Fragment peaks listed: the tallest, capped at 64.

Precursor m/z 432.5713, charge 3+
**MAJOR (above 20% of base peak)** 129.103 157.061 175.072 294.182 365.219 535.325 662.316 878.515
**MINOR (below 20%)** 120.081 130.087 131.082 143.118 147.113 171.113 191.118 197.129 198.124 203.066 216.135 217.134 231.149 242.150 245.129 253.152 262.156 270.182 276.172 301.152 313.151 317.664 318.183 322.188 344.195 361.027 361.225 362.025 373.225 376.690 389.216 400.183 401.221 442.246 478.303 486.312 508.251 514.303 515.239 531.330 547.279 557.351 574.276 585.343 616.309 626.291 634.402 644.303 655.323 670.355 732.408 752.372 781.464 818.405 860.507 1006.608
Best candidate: SDSKPFVGLAFK
Estimated confidence: 0.99
Theoretical neutral mass: 1294.6921 Da
Mass error: -0.1 ppm
Intensity explained: 79%
Bond coverage: 10 of 11
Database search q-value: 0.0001
Organism: Trichoplusia ni
Neutral mass: 1294.692 Da
Stretches of unproven order: S1-D2
Fragment ions:
147.113: y1+
294.182: y2+
365.219: y3+
478.303: y4+
535.325: y5+
781.464: y7+
878.515: y8+
1006.608: y9+
203.066: b2+
662.316: b6+
818.405: b8+
129.103: y1-H2O+
130.087: y1-NH3+
276.172: y2-H2O+
400.183: b4-H2O+
644.303: b6-H2O+
175.072: a2+
143.118: internal GL-CO
171.113: internal GL
198.124: internal SK-H2O
216.135: internal SK
217.134: internal PF-CO
242.150: internal GLA
245.129: internal PF
270.182: internal VGL
344.195: internal PFV
373.225: internal KPF
389.216: internal GLAF
401.221: internal PFVG
514.303: internal PFVGL
585.343: internal PFVGLA
120.081: imm F

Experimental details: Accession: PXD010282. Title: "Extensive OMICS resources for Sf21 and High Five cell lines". The study's record names Spodoptera frugiperda and Trichoplusia ni. Recorded for this sample: strain: High Five; material: cells; extract: tryptic peptides, high pH reversed-phase prefractionated; method: MaxQuant Andromeda peak list, HCD FTMS. Digestion: trypsin. The software merged each recognised isotope cluster into one peak at charge 1.